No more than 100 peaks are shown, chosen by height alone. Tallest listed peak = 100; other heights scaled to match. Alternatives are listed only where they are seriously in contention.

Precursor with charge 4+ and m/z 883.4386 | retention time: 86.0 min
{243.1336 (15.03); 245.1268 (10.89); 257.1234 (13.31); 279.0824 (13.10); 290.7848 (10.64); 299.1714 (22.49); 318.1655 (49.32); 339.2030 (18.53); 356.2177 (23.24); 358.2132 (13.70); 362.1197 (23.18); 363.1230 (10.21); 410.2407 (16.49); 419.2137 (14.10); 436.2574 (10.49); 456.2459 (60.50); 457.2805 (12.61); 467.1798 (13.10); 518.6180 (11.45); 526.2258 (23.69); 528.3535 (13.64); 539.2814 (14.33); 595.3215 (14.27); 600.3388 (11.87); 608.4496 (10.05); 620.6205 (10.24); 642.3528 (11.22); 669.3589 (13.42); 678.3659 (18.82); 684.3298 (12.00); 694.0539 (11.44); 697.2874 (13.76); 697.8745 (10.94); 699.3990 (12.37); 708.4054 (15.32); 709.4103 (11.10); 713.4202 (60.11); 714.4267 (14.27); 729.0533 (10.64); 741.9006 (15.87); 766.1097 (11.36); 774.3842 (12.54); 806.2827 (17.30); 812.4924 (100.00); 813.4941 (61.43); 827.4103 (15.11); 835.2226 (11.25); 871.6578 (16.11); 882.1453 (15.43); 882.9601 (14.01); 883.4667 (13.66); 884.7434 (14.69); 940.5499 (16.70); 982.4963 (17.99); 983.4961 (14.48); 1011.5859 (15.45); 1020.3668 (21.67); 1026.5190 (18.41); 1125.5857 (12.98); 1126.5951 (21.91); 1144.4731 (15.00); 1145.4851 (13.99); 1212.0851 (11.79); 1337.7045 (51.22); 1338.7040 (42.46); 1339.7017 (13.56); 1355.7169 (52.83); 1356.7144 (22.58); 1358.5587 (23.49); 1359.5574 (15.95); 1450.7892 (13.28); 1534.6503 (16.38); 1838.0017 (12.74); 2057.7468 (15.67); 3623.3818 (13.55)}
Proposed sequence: LLEPFLVQADQTILGQAPAAVAEEEAEMM[Oxidation]TLGE [50%] or LLEPFLVQADQTILGQAPAAVAEEEAEM[Oxidation]MTLGE [40%]
The site of the modification is ambiguous.
Source protein: Slr0146 protein (slr0146, P74445); Protein positions: 138-170; Protein's organism: Synechocystis sp.; Neutral mass: 3529.725 Da
Annotated peaks for the leading candidate:
- y3 +LGE, 318.1655
- y4 +T, 419.2137
- y6 +MM[Oxidation], 697.2874
- b3 +LLE, 356.2177
- b5 +PF, 600.3388
- b6 +L, 713.4202
- b7 +V, 812.4924
- b8 +Q, 940.5499
- b9 +A, 1011.5859
- b12 +DQT, 1355.7169
- b17, 1838.0017
- b12-18, 1337.7045
- b13-18, 1450.7892
- int GQA, 257.1234
- int VQA, 299.1714
- int PAAV, 339.2030
- int PFL, 358.2132
- int PAAVA, 410.2407
- int PFLV, 457.2805
- int PAAVAE, 539.2814
- b6 M+1, 714.4267
- b7 M+1, 813.4941
- b12-18 M+1, 1338.7040
- b12-18 M+2, 1339.7017
- b12 M+1, 1356.7144

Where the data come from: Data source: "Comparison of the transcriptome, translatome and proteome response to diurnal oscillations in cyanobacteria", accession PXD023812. The sample was obtained from Synechocystis sp. PCC 6803 substr. GT-I. Conditions of this sample: strain: PCC 6803 substrain GT-I; material: cells; medium: BG-11; setting: turbidostat photobioreactor, artificial day-night light regime, 7% CO2. Enzymatic digestion was performed using trypsin. Instrument and fragmentation method: Q Exactive HF, HCD.